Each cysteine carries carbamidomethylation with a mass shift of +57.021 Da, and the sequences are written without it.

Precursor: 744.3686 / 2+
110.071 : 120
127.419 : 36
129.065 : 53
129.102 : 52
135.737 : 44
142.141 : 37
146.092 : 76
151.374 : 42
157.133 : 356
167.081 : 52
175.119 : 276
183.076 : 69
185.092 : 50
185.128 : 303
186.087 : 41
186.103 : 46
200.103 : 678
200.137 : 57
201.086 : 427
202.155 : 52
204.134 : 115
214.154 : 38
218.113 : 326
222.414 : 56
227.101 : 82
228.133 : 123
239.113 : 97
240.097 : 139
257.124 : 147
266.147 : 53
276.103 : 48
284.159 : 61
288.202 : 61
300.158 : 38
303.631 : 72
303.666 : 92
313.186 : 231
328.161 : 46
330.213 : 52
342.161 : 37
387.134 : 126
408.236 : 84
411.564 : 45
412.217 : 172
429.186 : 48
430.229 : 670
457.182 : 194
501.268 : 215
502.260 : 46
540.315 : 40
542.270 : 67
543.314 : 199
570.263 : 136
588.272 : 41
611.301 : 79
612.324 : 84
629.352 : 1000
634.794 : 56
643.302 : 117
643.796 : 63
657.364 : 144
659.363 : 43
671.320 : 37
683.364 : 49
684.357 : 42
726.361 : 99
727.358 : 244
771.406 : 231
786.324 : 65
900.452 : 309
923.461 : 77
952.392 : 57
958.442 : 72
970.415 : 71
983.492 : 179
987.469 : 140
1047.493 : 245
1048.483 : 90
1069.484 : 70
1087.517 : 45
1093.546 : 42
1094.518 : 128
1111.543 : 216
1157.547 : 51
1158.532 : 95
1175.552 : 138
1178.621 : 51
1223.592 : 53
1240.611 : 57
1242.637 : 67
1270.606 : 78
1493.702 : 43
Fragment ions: 218.113 = y2, 501.268 = y5, 657.364 = y6, 771.406 = y7, 900.452 = y8, 1047.493 = y9, 1175.552 = y10, 185.128 = b2, 313.186 = b3, 588.272 = b5, 987.469 = b8, 1270.606 = b11, 200.103 = y2-H2O, 201.086 = y2-NH3, 300.158 = y3-NH3, 983.492 = y9-CH4SO, 1111.543 = y10-CH4SO, 1157.547 = y10-H2O, 1158.532 = y10-NH3, 643.302 = y11-H2O++, 643.796 = y11-NH3++, 570.263 = b5-H2O, 157.133 = a2, 266.147 = internal-PSV-H2O, 284.159 = internal-PSV, 328.161 = internal-AQQ, 412.217 = internal-PSVQ
Peptide call: LAQQM(ox)ENRPSVQA
Confidence: 99%
PTMs: oxidation on M5; Chemical formula: C60H102N20O22S; Theoretical neutral mass: 1486.7198 Da; Mass error: +1.9 ppm; Matched intensity: 44%; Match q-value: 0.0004; Taxon: Homo sapiens; Stretches of unproven order: L1-A2, P9-V11, Q12-A13

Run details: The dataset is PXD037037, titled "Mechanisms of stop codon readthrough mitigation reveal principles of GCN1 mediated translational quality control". Species listed for the study: Caenorhabditis elegans and Homo sapiens. Digestion: trypsin. The measurements used Q Exactive HF as the mass spectrometer and HCD for fragmentation.